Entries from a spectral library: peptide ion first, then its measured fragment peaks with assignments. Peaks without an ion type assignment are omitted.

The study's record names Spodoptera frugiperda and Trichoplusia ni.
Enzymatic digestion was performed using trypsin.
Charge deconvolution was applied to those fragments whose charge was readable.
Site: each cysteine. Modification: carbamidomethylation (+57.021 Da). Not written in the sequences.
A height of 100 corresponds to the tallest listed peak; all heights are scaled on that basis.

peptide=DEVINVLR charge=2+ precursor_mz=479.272
```
moz=614.399 | rel_int=100 | ion=y5
moz=245.077 | rel_int=72 | ion=b2
moz=217.083 | rel_int=56 | ion=a2
moz=501.314 | rel_int=51 | ion=y4
moz=713.466 | rel_int=48 | ion=y6
moz=344.144 | rel_int=18 | ion=b3
moz=175.119 | rel_int=11 | ion=y1
moz=288.204 | rel_int=9 | ion=y2
moz=228.134 | rel_int=7 | ion=internal IN
moz=271.175 | rel_int=6 | ion=y2-NH3
moz=387.271 | rel_int=5 | ion=y3
```
Confidence in the match: firm, 99%

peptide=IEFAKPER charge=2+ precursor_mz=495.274
```
moz=747.417 | rel_int=100 | ion=y6
moz=876.459 | rel_int=49 | ion=y7
moz=401.214 | rel_int=36 | ion=y3
moz=600.347 | rel_int=32 | ion=y5
moz=243.134 | rel_int=28 | ion=b2
moz=215.140 | rel_int=25 | ion=a2
moz=858.447 | rel_int=23 | ion=y7-H2O
moz=529.311 | rel_int=17 | ion=y4
moz=175.120 | rel_int=11 | ion=y1
moz=390.204 | rel_int=7 | ion=b3
moz=120.081 | rel_int=5 | ion=F immonium
moz=384.187 | rel_int=3 | ion=y3-NH3
moz=277.120 | rel_int=1 | ion=internal EF
moz=249.125 | rel_int=1 | ion=internal EF-CO
```
Confidence in the match: firm, 99%

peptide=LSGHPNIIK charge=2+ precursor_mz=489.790
```
moz=584.379 | rel_int=100 | ion=y5
moz=719.388 | rel_int=60 | ion=b7
moz=147.113 | rel_int=56 | ion=y1
moz=361.221 | rel_int=50 | ion=y6^2
moz=606.300 | rel_int=48 | ion=b6
moz=433.246 | rel_int=46 | ion=y8^2
moz=865.489 | rel_int=25 | ion=y8
moz=173.128 | rel_int=22 | ion=a2
moz=325.188 | rel_int=21 | ion=internal PNI
moz=778.460 | rel_int=20 | ion=y7
moz=129.102 | rel_int=19 | ion=y1-H2O
moz=395.202 | rel_int=16 | ion=b4
moz=130.086 | rel_int=13 | ion=y1-NH3
moz=438.271 | rel_int=13 | ion=internal PNII
```
Confidence in the match: firm, 99%

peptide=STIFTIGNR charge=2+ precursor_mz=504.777
```
moz=707.384 | rel_int=100 | ion=y6
moz=560.316 | rel_int=52 | ion=y5
moz=820.467 | rel_int=32 | ion=y7
moz=284.161 | rel_int=22 | ion=b3-H2O
moz=459.268 | rel_int=15 | ion=y4
moz=346.185 | rel_int=14 | ion=y3
moz=189.087 | rel_int=12 | ion=b2
moz=689.372 | rel_int=8 | ion=y6-H2O
moz=161.093 | rel_int=6 | ion=a2
moz=401.732 | rel_int=5 | ion=y7-H2O^2
moz=302.173 | rel_int=4 | ion=b3
moz=171.077 | rel_int=4 | ion=b2-H2O
moz=120.081 | rel_int=4 | ion=F immonium
moz=175.119 | rel_int=4 | ion=y1
```
Confidence in the match: firm, 99%

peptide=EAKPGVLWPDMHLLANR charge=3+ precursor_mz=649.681
```
moz=1066.548 | rel_int=100 | ion=y9
moz=586.366 | rel_int=19 | ion=y5
moz=1252.626 | rel_int=17 | ion=y10
moz=1618.868 | rel_int=16 | ion=y14
moz=254.150 | rel_int=16 | ion=internal PGV
moz=155.082 | rel_int=12 | ion=internal PG
moz=473.286 | rel_int=11 | ion=y4
moz=854.471 | rel_int=10 | ion=y7
moz=159.092 | rel_int=9 | ion=W immonium
moz=367.235 | rel_int=8 | ion=internal PGVL
moz=723.424 | rel_int=7 | ion=y6
moz=553.316 | rel_int=7 | ion=internal PGVLW
moz=465.246 | rel_int=7 | ion=b5-H2O
moz=311.171 | rel_int=7 | ion=b3-H2O
moz=969.495 | rel_int=6 | ion=y8
moz=427.737 | rel_int=6 | ion=y7^2
moz=200.139 | rel_int=4 | ion=internal AK
moz=1049.523 | rel_int=4 | ion=y9-NH3
moz=362.217 | rel_int=4 | ion=y6^2
moz=360.198 | rel_int=4 | ion=y3
moz=283.176 | rel_int=4 | ion=internal KPG
moz=127.086 | rel_int=4 | ion=internal PG-CO
moz=695.412 | rel_int=3 | ion=b7
moz=173.092 | rel_int=3 | ion=a2
moz=1365.717 | rel_int=2 | ion=y11
moz=677.400 | rel_int=2 | ion=b7-H2O
moz=683.364 | rel_int=2 | ion=y11^2
moz=226.155 | rel_int=2 | ion=internal KP
moz=175.119 | rel_int=2 | ion=y1
```
Confidence in the match: firm, 99%